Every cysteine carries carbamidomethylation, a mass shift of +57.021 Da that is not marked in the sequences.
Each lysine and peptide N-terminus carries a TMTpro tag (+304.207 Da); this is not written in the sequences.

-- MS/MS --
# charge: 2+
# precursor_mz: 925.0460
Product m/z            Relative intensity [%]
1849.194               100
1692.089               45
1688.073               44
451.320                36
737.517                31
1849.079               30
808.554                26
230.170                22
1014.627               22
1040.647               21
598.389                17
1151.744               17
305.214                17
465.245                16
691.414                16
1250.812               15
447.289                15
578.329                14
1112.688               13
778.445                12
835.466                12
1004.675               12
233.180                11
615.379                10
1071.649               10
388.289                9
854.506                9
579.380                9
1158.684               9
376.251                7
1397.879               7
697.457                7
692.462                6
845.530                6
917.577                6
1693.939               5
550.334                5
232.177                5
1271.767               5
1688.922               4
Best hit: CILSGPPQLQK (99%)
Precursor error: -0.8 ppm | Intensity explained: 33% | Bonds covered: 9 of 10 | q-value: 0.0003 | Protein: Zinc phosphodiesterase ELAC protein 2 (ELAC2, A0A9F2R1Z6) | Species: Python bivittatus | Residues whose order the peaks leave open: P7-Q8
Assigned peaks:
305.214 → tag ion
451.320 → y1
465.245 → b1
550.334 → a2
578.329 → b2
579.380 → y2
691.414 → b3
692.462 → y3
778.445 → b4
835.466 → b5
917.577 → y5
1014.627 → y6
1071.649 → y7
1158.684 → y8
1271.767 → y9
1849.079 → prec

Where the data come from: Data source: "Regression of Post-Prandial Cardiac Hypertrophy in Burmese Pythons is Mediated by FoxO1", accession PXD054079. The biological source of the sample is Python bivittatus. Ventricle lysed in SDS buffer, reduced/alkylated, SP3 digestion with Lys-C/trypsin, TMTpro 16-plex labelling, high-pH reversed-phase fractionation into 12 fractions, nano C18 LC on Q Exactive HF-X, HCD MS2 data-dependent top-15. Sample details: material: heart ventricle tissue; mixed: pooled feeding timepoints (TMT multiplex). Digestion enzyme: trypsin. Analysis was carried out on Q Exactive HF-X. Charge deconvolution was applied to those fragments whose charge was readable.